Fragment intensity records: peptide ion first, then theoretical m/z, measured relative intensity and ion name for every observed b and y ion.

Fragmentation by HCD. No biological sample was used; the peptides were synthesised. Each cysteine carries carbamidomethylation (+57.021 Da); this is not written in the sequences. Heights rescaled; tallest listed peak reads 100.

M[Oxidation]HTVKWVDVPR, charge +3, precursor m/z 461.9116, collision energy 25
486.267 → 100 "y(4)";
585.336 → 64 "y(5)";
371.240 → 38 "y(3)";
550.317 → 37 "y(9)^2";
386.211 → 32 "y(6)^2";
285.102 → 28 "b(2)";
400.200 → 27 "b(6)^2";
771.415 → 26 "y(6)";
449.734 → 21 "b(7)^2";
450.259 → 21 "y(7)^2";
618.846 → 16 "y(10)^2";
272.172 → 15 "y(2)";
613.313 → 14 "b(5)";
485.218 → 14 "b(4)";
507.247 → 11 "b(8)^2";
386.149 → 8 "b(3)";
499.793 → 6 "y(8)^2";
899.510 → 5 "y(7)";
799.392 → 4 "b(6)";
175.119 → 3 "y(1)";
293.171 → 2 "y(5)^2";
556.781 → 2 "b(9)^2";
998.578 → 1 "y(8)"

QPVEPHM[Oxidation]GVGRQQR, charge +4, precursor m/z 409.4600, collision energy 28
394.537 → 100 "y(10)^3";
474.246 → 28 "y(8)^2";
400.728 → 26 "y(7)^2";
362.186 → 24 "y(9)^3";
591.301 → 17 "y(10)^2";
542.775 → 17 "y(9)^2";
470.574 → 3 "y(12)^3";
655.823 → 3 "y(11)^2";
322.683 → 2 "y(5)^2";
175.119 → 2 "y(1)";
437.551 → 2 "y(11)^3";
431.236 → 2 "y(3)";
705.357 → 1 "y(12)^2";
502.925 → 1 "y(13)^3";
372.217 → 1 "y(6)^2";
303.178 → 1 "y(2)";
487.574 → 1 "b(13)^3";
454.230 → 1 "b(4)";
316.500 → 1 "y(8)^3"

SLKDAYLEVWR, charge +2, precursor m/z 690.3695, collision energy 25
590.311 → 100 "y(9)^2";
1051.521 → 60 "y(8)";
865.457 → 25 "y(6)";
936.494 → 23 "y(7)";
702.393 → 20 "y(5)";
444.245 → 18 "b(4)";
589.309 → 14 "y(4)";
515.282 → 14 "b(5)";
1179.616 → 12 "y(9)";
678.346 → 9 "b(6)";
460.267 → 8 "y(3)";
201.123 → 7 "b(2)";
646.854 → 6 "y(10)^2";
361.198 → 6 "y(2)";
175.119 → 5 "y(1)";
791.430 → 5 "b(7)";
329.218 → 4 "b(3)";
1019.541 → 3 "b(9)";
920.472 → 3 "b(8)";
1205.620 → 2 "b(10)"

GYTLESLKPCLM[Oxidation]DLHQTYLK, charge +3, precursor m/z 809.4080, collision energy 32
322.140 → 100 "b(3)";
221.092 → 74 "b(2)";
767.873 → 66 "y(12)^2";
996.500 → 58 "y(16)^2";
147.113 → 54 "y(1)";
1534.739 → 44 "y(12)";
789.425 → 36 "y(6)";
831.921 → 33 "y(13)^2";
931.979 → 27 "y(15)^2";
260.197 → 24 "y(2)";
524.308 → 18 "y(4)";
764.383 → 16 "b(7)";
1103.566 → 16 "y(18)^2";
423.260 → 15 "y(3)";
1053.042 → 14 "y(17)^2";
395.216 → 14 "y(6)^2";
902.509 → 13 "y(7)";
888.463 → 12 "y(14)^2";
435.224 → 12 "b(4)";
652.366 → 11 "y(5)"

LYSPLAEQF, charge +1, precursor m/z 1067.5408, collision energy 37
277.155 → 100 "b(2)";
364.187 → 61 "b(3)";
166.086 → 49 "y(1)";
294.145 → 38 "y(2)";
461.239 → 22 "b(4)";
704.361 → 16 "y(6)";
574.324 → 9 "b(5)";
423.187 → 6 "y(3)";
645.361 → 3 "b(6)";
607.309 → 2 "y(5)"

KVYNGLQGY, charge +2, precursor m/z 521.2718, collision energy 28
182.081 → 100 "y(1)";
239.103 → 48 "y(2)";
803.441 → 28 "b(7)";
675.382 → 20 "b(6)";
562.298 → 9 "b(5)";
860.462 → 9 "b(8)";
367.161 → 9 "y(3)";
391.234 → 7 "b(3)";
430.735 → 6 "b(8)^2";
338.195 → 3 "b(6)^2";
228.171 → 3 "b(2)";
505.277 → 2 "b(4)"

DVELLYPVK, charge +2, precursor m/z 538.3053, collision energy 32
343.234 → 100 "y(3)";
861.508 → 57 "y(7)";
215.103 → 51 "b(2)";
506.297 → 44 "y(4)";
344.145 → 35 "b(3)";
732.465 → 29 "y(6)";
619.381 → 25 "y(5)";
147.113 → 16 "y(1)";
457.229 → 11 "b(4)";
246.181 → 4 "y(2)";
570.313 → 2 "b(5)";
480.792 → 1 "y(8)^2"

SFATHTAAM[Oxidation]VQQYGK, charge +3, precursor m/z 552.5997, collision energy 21
711.346 → 100 "y(13)^2";
235.108 → 21 "b(2)";
467.708 → 15 "b(9)^2";
722.383 → 15 "y(6)";
623.315 → 14 "y(5)";
675.827 → 8 "y(12)^2";
495.256 → 7 "y(4)";
517.242 → 6 "b(10)^2";
435.213 → 6 "y(7)^2";
934.409 → 6 "b(9)";
787.373 → 6 "b(8)";
645.299 → 5 "b(6)";
645.301 → 5 "b(12)^2";
204.134 → 4 "y(2)";
581.271 → 4 "b(11)^2";
361.695 → 4 "y(6)^2";
367.198 → 4 "y(3)";
470.731 → 3 "y(8)^2";
784.880 → 3 "y(14)^2";
625.303 → 3 "y(11)^2";
394.190 → 3 "b(8)^2";
726.832 → 3 "b(13)^2";
869.419 → 2 "y(7)";
716.336 → 2 "b(7)";
306.145 → 2 "b(3)";
940.456 → 2 "y(8)";
312.161 → 2 "y(5)^2";
1033.477 → 1 "b(10)";
358.672 → 1 "b(7)^2";
556.774 → 1 "y(10)^2";
755.343 → 1 "b(14)^2";
544.251 → 1 "b(5)";
147.113 → 1 "y(1)";
1112.541 → 1 "y(10)";
1011.493 → 1 "y(9)";
407.193 → 1 "b(4)";
1161.536 → 1 "b(11)";
506.250 → 1 "y(9)^2";
323.153 → 1 "b(6)^2";
248.132 → 1 "y(4)^2"

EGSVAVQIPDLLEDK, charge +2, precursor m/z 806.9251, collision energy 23
829.430 → 100 "y(7)";
1070.573 → 63 "y(9)";
942.514 → 41 "y(8)";
1169.641 → 41 "y(10)";
1240.678 → 31 "y(11)";
784.420 → 29 "b(8)";
543.277 → 23 "b(6)";
444.209 → 23 "b(5)";
671.336 → 16 "b(7)";
373.172 → 11 "b(4)";
391.182 → 7 "y(3)";
274.103 → 7 "b(3)";
262.140 → 6 "y(2)";
504.266 → 5 "y(4)";
617.350 → 5 "y(5)";
670.377 → 5 "y(12)^2";
1222.668 → 2 "b(12)";
620.843 → 2 "y(11)^2";
732.377 → 2 "y(6)";
1351.710 → 2 "b(13)";
1339.747 → 2 "y(12)";
713.893 → 2 "y(13)^2";
1109.584 → 2 "b(11)";
585.324 → 1 "y(10)^2";
147.113 → 1 "y(1)";
996.500 → 1 "b(10)";
881.473 → 1 "b(9)";
1466.737 → 1 "b(14)";
535.790 → 1 "y(9)^2";
415.219 → 1 "y(7)^2";
187.071 → 1 "b(2)"

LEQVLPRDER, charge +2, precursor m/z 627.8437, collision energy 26
951.526 → 100 "b(8)";
304.162 → 99 "y(2)";
506.780 → 13 "y(8)^2";
175.119 → 11 "y(1)";
1080.568 → 5 "b(9)";
672.342 → 4 "y(5)";
371.193 → 4 "b(3)";
470.261 → 3 "b(4)";
583.345 → 1 "b(5)";
785.426 → 1 "y(6)";
243.134 → 1 "b(2)";
836.499 → 1 "b(7)";
393.217 → 1 "y(6)^2"

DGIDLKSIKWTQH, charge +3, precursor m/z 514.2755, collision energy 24
514.288 → 100 "y(8)^2";
628.343 → 11 "y(10)^2";
156.077 → 3 "y(1)";
684.885 → 2 "y(11)^2";
570.830 → 2 "y(9)^2";
286.135 → 2 "y(4)^2";
286.140 → 2 "b(3)";
629.346 → 1 "b(11)^2";
693.375 → 1 "b(12)^2";
401.167 → 1 "b(4)";
713.396 → 1 "y(12)^2";
385.183 → 1 "y(3)";
173.056 → 1 "b(2)";
350.182 → 1 "y(5)^2";
699.357 → 1 "y(5)";
450.240 → 1 "y(7)^2";
842.462 → 1 "b(8)";
729.378 → 1 "b(7)";
578.822 → 1 "b(10)^2";
899.473 → 1 "y(7)";
970.557 → 1 "b(9)";
406.724 → 1 "y(6)^2";
284.135 → 1 "y(2)"

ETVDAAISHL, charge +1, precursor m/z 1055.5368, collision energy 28
356.193 → 100 "y(3)";
269.161 → 76 "y(2)";
587.267 → 57 "b(6)";
469.277 → 42 "y(4)";
611.351 → 26 "y(6)";
700.351 → 17 "b(7)";
516.230 → 15 "b(5)";
540.314 → 15 "y(5)";
726.378 → 13 "y(7)"

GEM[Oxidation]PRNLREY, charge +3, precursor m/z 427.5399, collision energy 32
474.257 → 100 "y(7)^2";
547.774 → 59 "y(8)^2";
187.071 → 15 "b(2)";
580.309 → 9 "y(4)";
694.352 → 6 "y(5)";
425.730 → 5 "y(6)^2";
467.225 → 4 "y(3)";
612.296 → 4 "y(9)^2";
182.081 → 4 "y(1)";
334.107 → 2 "b(3)";
485.748 → 1 "b(8)^2";
311.124 → 1 "y(2)";
290.658 → 1 "y(4)^2"